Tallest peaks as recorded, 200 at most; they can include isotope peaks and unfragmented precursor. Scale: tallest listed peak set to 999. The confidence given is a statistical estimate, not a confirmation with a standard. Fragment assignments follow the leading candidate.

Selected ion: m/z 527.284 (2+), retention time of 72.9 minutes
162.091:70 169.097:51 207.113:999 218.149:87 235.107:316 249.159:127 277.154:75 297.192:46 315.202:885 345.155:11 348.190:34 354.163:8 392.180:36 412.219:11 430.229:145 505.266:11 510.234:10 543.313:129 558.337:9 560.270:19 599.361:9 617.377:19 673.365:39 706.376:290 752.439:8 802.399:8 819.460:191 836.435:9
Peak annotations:
218.149	y2 +AK
315.202	y3 +P
430.229	y4 +D
543.313	y5 +I
706.376	y6 +Y
819.460	y7 +I
235.107	b2 +SF
348.190	b3 +I
297.192	y3-H2O
412.219	y4-H2O
207.113	a2
169.097	PA internal
249.159	IY-CO internal
277.154	IY internal
392.180	YID internal
505.266	IYID internal
Best match: SFIYIDPAK
Probability correct: 99%
Other possibilities: none found
Modifications: none; Chemical formula: C51H76N10O14; Calculated monoisotopic mass: 1052.5542 Da; Backbone bonds with an ion: 6 of 8; Observed mass: 1052.553 Da; Order not shown by the fragments: S1-F2, A8-K9

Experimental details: Species sampled: Salmo salar. Sample details: material: blood plasma. Protease for the digest: trypsin. The peptides were measured on Q Exactive.